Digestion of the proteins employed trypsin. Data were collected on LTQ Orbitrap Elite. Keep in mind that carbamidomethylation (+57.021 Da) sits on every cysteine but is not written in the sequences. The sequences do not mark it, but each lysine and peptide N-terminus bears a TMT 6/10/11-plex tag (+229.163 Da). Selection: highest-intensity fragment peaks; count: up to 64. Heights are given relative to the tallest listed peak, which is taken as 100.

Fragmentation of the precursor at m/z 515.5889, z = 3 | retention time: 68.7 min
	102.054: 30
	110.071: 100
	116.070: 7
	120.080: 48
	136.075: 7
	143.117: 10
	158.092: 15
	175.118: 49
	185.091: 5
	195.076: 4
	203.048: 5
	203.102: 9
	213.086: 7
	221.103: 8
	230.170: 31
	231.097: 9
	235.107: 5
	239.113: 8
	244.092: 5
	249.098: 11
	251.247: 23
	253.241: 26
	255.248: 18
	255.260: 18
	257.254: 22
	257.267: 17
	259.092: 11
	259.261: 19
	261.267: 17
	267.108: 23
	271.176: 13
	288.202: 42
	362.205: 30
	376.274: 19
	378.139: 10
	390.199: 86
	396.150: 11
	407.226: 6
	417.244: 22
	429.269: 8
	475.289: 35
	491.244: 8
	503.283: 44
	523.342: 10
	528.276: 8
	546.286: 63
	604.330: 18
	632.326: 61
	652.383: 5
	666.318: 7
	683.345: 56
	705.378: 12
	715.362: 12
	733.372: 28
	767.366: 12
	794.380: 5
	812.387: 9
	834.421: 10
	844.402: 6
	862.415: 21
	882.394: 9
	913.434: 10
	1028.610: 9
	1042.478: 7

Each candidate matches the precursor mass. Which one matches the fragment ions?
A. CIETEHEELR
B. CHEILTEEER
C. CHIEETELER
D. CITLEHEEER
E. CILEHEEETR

CIETEHEELR, listed as A. b and y ions matched in the spectrum: 13 for A, 2 for B, 4 for C, 5 for D and 4 for E.

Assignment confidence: 99%
Fragment assignments: 102.054 is immonium E, 110.071 is immonium H, 158.092 is y1-NH3, 175.118 is y1, 203.102 is internal-ET-CO, 213.086 is internal-ET-H2O, 230.170 is intact tag, 231.097 is internal-ET, 239.113 is internal-EH-CO, 249.098 is internal-EH-H2O, 259.092 is internal-EE, 267.108 is internal-EH, 271.176 is y2-NH3, 288.202 is y2, 362.205 is a1, 378.139 is internal-EHE-H2O, 390.199 is b1, 396.150 is internal-EHE, 417.244 is y3, 475.289 is a2, 503.283 is b2, 528.276 is y4-H2O, 546.286 is y4, 604.330 is a3, 632.326 is b3, 666.318 is y5-NH3, 683.345 is y5, 705.378 is a4, 715.362 is b4-H2O, 733.372 is b4, 794.380 is y6-H2O, 812.387 is y6, 834.421 is a5, 844.402 is b5-H2O, 862.415 is b5, 913.434 is y7, 1042.478 is y8